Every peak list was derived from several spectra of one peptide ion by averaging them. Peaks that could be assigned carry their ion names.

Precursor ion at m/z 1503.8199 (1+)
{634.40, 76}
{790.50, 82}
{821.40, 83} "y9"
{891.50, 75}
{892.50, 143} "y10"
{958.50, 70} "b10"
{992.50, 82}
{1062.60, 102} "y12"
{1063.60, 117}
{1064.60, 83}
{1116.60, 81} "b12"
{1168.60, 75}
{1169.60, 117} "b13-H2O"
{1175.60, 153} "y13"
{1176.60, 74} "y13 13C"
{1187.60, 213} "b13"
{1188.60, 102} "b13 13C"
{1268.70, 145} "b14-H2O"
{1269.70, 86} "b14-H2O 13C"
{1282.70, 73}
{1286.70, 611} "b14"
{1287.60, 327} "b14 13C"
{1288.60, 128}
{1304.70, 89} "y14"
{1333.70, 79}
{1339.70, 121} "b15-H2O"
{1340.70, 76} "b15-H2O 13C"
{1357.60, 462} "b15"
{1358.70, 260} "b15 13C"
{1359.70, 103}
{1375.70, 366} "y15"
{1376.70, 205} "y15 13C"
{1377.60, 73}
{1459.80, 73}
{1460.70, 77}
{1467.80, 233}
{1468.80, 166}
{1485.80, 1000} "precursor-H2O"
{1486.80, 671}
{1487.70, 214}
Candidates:
1. KAEIGIAMGSGTAVAK, probability 99%
Elemental formula: C64H114N18O21S
Share of listed intensity explained: 66%
Cleavages seen: 11 of 15
Residues the ladder does not order: G5-I6, M8-S10, G11-T12

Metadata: The sample under study is from Rattus norvegicus. Note that fragmentation was by CID. Fragment masses are of low resolution, good to about 0.5 m/z.